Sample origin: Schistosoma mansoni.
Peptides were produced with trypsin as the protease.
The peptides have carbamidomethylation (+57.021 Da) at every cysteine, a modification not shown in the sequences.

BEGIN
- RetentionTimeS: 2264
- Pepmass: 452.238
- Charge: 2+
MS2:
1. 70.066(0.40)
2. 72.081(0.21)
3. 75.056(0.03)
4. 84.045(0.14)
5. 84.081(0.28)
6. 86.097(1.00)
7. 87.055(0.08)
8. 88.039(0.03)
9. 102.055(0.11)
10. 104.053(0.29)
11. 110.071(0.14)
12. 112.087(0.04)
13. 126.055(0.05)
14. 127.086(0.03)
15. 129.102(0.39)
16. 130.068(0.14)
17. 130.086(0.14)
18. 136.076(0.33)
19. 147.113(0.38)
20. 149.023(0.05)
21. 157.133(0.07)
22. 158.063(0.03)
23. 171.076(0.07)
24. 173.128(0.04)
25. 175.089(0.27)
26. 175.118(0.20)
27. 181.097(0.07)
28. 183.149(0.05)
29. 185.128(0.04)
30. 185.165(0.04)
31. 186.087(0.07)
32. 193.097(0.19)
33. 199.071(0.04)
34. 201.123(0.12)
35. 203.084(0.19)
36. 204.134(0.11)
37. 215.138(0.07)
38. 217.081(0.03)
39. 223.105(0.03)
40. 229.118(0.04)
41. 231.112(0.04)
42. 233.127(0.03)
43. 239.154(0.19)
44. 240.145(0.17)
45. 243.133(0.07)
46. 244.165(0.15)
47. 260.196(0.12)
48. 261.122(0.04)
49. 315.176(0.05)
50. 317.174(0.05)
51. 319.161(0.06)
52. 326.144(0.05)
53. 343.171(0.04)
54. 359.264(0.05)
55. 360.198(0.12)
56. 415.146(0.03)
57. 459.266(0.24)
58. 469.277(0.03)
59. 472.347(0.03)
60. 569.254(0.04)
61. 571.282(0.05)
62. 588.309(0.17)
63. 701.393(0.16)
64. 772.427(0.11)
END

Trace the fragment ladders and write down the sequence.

A precursor at m/z 452.238 with charge 2+ means a neutral mass of 902.461 Da.

Take water plus a proton (19.018) as the start and read the y series from the C-terminus:
y1 175.118: +156.100 = R
y3 360.198: +185.080 = possibly A + N, or G + Q
y4 459.266: +99.068 = V
y5 588.309: +129.043 = E
y6 701.393: +113.084 = L/I
y7 772.427: +71.034 = A
Step from the final y ion to the whole peptide (MH+): 131.04 = M

Reading, N- to C-terminus: MALEV<185.080>R (unresolved stretches are given as masses). Leu and Ile weigh the same, so both are written L.

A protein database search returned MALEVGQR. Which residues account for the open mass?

185.080 Da is GQ, whose residues add up to 185.080.
The peptide's calculated mass is 902.464 Da.

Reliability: confident, 99%
Peak annotations: Imm-L/I = 86.10 | Imm-M = 104.05 | a_2 = 175.09 | y_4 = 459.27 | Imm-V = 72.08 | y_1 = 175.12 | b_2 = 203.08 | y_5 = 588.31 | y_6 = 701.39 | Imm-E-H2O = 84.05 | y_3 = 360.20 | y_7 = 772.43 | Imm-E = 102.06 | y_5-NH3 = 571.28 | y_3-NH3 = 343.17 | Imm-R-NH3 = 112.09